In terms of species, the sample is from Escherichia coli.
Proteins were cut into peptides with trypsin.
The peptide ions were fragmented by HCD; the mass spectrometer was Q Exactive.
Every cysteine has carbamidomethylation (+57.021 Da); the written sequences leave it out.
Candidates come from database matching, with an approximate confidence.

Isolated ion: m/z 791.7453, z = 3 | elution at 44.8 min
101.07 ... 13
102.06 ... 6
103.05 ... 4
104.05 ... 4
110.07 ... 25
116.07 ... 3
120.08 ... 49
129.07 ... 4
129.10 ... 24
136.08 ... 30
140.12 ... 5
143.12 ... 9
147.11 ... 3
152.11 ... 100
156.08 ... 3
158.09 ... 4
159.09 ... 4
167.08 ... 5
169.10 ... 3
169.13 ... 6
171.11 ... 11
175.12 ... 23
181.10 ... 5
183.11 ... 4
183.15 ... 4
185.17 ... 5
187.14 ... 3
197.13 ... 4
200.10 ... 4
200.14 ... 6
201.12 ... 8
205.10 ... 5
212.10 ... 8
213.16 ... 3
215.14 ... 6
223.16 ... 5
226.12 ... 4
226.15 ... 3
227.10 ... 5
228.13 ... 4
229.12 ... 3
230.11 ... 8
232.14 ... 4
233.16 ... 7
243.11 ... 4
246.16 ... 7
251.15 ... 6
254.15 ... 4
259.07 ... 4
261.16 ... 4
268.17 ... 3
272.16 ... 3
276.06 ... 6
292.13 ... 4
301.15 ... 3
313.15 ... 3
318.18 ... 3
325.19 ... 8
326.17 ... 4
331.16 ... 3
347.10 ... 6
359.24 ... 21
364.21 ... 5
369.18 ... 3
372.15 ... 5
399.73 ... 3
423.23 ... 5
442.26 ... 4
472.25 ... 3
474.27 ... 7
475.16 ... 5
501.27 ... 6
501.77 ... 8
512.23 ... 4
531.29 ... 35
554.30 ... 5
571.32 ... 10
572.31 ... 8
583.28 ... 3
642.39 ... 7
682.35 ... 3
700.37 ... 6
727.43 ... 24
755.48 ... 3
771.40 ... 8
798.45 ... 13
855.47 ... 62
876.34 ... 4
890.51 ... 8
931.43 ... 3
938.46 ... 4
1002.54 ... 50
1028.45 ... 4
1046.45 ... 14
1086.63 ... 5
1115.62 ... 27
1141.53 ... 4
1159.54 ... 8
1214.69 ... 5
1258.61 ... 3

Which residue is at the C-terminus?
It is arginine (R).

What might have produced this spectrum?
AVTQTAQACDLVIFGAK(+68.03)GDLAR
How sure: 0.99
Other contenders: none

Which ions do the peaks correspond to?
175.12 [y1], 246.16 [y2], 359.24 [y3], 474.27 [y4], 531.29 [y5], 364.21 [y6(2+)], 798.45 [y7], 399.73 [y7(2+)], 855.47 [y8], 1002.54 [y9], 501.77 [y9(2+)], 1115.62 [y10], 1214.69 [y11], 171.11 [b2], 272.16 [b3], 501.27 [b5], 700.37 [b7], 771.40 [b8], 931.43 [b9], 1046.45 [b10], 1159.54 [b11], 1258.61 [b12], 158.09 [y1-NH3], 254.15 [b3-H2O], 682.35 [b7-H2O], 1028.45 [b10-H2O], 1141.53 [b11-H2O], 143.12 [a2], 129.07 [internal GA], 183.11 [internal VT-H2O], 185.17 [internal LV-CO], 200.10 [internal AQ], 201.12 [internal VT], 205.10 [internal FG], 212.10 [internal TQ-H2O], 213.16 [internal LV], 229.12 [internal DL], 230.11 [internal TQ], 233.16 [internal IF-CO], 261.16 [internal IF], 268.17 [internal AK(+68.03)], 276.06 [internal CD], 301.15 [internal QTA], 313.15 [internal TQT-H2O], 318.18 [internal IFG], 325.19 [internal GAK(+68.03)], 331.16 [internal TQT], 347.10 [internal ACD], 369.18 [internal K(+68.03)GD], 472.25 [internal FGAK(+68.03)], 475.16 [internal QACD], 101.07 [imm Q], 120.08 [imm F]

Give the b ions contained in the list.
b2, b3, b5, b7, b8, b9, b10, b11 and b12.

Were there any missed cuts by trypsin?
No missed sites.

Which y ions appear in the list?
y1, y2, y3, y4, y5, y6, y7, y8, y9, y10 and y11.